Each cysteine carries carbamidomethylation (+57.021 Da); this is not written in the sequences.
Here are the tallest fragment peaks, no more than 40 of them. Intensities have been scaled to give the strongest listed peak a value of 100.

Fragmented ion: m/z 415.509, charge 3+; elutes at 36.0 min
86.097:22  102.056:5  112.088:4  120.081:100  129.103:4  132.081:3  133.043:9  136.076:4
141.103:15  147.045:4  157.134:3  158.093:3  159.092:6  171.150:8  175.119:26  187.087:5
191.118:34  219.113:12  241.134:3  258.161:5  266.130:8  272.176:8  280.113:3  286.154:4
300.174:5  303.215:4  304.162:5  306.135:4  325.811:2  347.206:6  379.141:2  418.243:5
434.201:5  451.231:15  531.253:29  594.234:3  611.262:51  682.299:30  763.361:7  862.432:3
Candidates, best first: {"LAPEYEAAATR with an iron(III) ion in place of three protons (+52.911 Da) (unlocalised)": 0.40, "another sequence or form": 0.60}
Neutral mass: 1243.505 Da
Annotation: y1 = 175.119, y3 = 347.206, y4 = 418.243, y1-NH3 = 158.093, y2-H2O = 258.161, y7-H2O = 763.361, a2 = 157.134, Imm-L/I = 86.097, Imm-E = 102.056, Imm-R-NH3 = 112.088, Imm-Y = 136.076

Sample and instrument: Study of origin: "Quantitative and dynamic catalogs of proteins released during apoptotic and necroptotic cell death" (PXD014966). The biological material was derived from Homo sapiens. Sample details: time: 3 h; method: label-free. Proteins were cut into peptides with trypsin. Fragmentation type: HCD.